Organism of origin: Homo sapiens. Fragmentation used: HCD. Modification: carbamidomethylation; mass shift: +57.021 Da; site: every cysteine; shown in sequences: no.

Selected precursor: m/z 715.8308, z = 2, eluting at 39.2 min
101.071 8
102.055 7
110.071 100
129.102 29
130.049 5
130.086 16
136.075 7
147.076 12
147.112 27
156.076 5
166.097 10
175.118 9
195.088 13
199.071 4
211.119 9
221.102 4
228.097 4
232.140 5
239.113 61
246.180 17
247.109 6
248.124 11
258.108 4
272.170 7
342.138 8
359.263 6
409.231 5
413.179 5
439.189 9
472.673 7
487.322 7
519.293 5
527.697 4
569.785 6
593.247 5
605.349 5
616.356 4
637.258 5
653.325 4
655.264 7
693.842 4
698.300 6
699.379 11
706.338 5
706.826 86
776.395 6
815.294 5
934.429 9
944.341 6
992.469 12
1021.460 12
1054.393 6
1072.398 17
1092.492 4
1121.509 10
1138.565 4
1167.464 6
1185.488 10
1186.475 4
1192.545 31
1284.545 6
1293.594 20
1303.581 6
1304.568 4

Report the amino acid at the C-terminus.
The residue is lysine (K).

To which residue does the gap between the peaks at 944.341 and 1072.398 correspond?
The residue mass of glutamine (Q) is 128.059, which matches the gap of 128.057.

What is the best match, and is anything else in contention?
#1 HTAESECEQLVK | 99%

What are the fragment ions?
Q immonium 101.071
E immonium 102.055
H immonium 110.071
y1-H2O 129.102
y1-NH3 130.086
y1 147.112
a2 211.119
b2-H2O 221.102
b2 239.113
y2 246.180
EQ internal 258.108
y3 359.263
b4 439.189
b8^2 472.673
y4 487.322
b9-H2O^2 527.697
b10^2 593.247
b6-H2O 637.258
b6 655.264
prec-H2O^2 706.826
y6 776.395
b7 815.294
b8 944.341
y8 992.469
b9-H2O 1054.393
b9 1072.398
y9 1121.509
b10-H2O 1167.464
b10 1185.488
y10 1192.545
b11 1284.545
y11 1293.594

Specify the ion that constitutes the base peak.
Identity of m/z 110.071: H immonium - the immonium ion of histidine.

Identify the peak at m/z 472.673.
That peak, m/z 472.673, is b8^2: the first 8 residues (HTAESECE), charge 2+.

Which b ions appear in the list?
b2, b4, b6, b7, b8, b9, b10 and b11.

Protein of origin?
Nuclear mitotic apparatus protein 1 (NUMA1, Q14980), residues 797 to 808.